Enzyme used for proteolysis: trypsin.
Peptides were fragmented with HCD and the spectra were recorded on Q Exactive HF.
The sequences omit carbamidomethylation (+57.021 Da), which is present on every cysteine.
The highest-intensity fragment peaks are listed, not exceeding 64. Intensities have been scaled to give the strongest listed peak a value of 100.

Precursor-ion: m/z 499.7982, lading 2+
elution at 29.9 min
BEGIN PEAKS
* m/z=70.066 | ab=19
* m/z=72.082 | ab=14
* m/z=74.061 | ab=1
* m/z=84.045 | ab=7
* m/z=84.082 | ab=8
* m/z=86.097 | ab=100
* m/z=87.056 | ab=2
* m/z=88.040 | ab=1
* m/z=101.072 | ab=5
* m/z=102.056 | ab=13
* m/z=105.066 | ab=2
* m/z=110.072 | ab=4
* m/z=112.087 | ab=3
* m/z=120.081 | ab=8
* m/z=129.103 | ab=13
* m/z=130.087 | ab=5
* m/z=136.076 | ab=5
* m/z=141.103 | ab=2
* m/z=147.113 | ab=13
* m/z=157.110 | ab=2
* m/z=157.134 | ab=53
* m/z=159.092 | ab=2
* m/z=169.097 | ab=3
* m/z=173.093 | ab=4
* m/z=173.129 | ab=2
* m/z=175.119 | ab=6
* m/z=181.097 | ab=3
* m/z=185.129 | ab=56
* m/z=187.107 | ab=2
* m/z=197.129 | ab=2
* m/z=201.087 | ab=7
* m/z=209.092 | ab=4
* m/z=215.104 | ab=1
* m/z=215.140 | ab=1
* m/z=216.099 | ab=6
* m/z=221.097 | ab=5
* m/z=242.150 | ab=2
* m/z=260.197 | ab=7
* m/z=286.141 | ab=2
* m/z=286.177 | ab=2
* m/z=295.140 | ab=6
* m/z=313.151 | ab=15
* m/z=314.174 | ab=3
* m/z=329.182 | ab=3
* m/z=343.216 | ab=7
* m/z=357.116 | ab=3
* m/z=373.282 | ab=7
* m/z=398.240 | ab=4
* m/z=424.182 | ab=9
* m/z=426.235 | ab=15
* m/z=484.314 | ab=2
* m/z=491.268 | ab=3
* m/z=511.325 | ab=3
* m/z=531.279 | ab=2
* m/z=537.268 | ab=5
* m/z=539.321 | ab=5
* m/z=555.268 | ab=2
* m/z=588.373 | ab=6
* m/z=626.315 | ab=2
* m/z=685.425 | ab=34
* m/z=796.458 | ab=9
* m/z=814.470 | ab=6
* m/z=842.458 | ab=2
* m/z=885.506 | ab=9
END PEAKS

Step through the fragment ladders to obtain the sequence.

The precursor appears at m/z 499.7982 with charge 2+; its neutral mass is 997.582 Da.

y ladder (C-terminus first), start = water + proton (19.018):
y1 147.113: +128.095 = K
y2 260.197: +113.084 = L/I
y3 373.282: +113.085 = L/I
y5 588.373: +215.091 = tentatively N + T, or Q + S, order unknown
y6 685.425: +97.052 = P
y7 814.470: +129.045 = E
y8 885.506: +71.036 = A
Gap from the last y ion to MH+: 113.08 = L/I

Reading the b ions from the N-terminus, with a proton (1.007) as the start:
b2 185.129: +184.122 = tentatively A + L/I, order unknown
b3 314.174: +129.045 = E
b(n) 626.315: +312.141 = residues not identified by this step
Step from the last b ion to MH+ less water: 354.26 = residues not identified by this step

Result: LAEP(215.091 Da)LLK, incomplete where a mass is shown. Any L could be I.

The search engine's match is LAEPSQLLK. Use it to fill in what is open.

SQ weighs 215.091, for the gap of 215.091.
Total: 997.581 Da calculated, 997.582 Da from the precursor.

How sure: 99%
Identified fragments: 86.097 -> imm. L/I | 185.129 -> b2 | 157.134 -> a2 | 685.425 -> y6 | 70.066 -> imm. P | 313.151 -> int PSQ | 426.235 -> int PSQL | 102.056 -> imm. E | 129.103 -> y1-H2O | 147.113 -> y1 | 796.458 -> y7-H2O | 885.506 -> y8 | 84.082 -> imm. K-NH3 | 373.282 -> y3 | 343.216 -> y6++ | 260.197 -> y2 | 201.087 -> int AE | 84.045 -> imm. E-H2O | 295.140 -> int PSQ-H2O | 216.099 -> int SQ | 588.373 -> y5 | 814.470 -> y7 | 539.321 -> int PSQLL | 130.087 -> y1-NH3 | 101.072 -> imm. Q | 173.093 -> int AE-CO | 314.174 -> b3 | 329.182 -> int SQL | 484.314 -> y4-NH3 | 286.177 -> a3 | 242.150 -> int QL | 626.315 -> b6